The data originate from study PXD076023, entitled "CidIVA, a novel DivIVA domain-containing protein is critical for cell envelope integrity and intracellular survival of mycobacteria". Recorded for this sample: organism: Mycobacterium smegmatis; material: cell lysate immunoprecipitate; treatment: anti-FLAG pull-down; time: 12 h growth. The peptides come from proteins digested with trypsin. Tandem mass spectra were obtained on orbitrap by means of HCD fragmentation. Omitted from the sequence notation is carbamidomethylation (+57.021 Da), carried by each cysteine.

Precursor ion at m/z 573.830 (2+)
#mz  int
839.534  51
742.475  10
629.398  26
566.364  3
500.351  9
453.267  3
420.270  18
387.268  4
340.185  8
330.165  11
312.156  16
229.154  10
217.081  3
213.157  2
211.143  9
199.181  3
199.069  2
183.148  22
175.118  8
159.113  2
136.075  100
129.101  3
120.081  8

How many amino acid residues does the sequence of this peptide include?
Peptide length = 10 residues.

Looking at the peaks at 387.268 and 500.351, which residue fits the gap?
Measured gap 113.083 versus residue mass 113.084: a match to leucine or isoleucine (L/I).

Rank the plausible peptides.
SGYPLELLVR (prob. 0.99)

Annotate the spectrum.
imm. Y: 136.075
y1: 175.118
int. PL-CO: 183.148
int. PL: 211.143
int. LV: 213.157
int. PLE: 340.185
y3: 387.268
y7^2: 420.270
int. PLEL: 453.267
y4: 500.351
y5: 629.398
y6: 742.475
y7: 839.534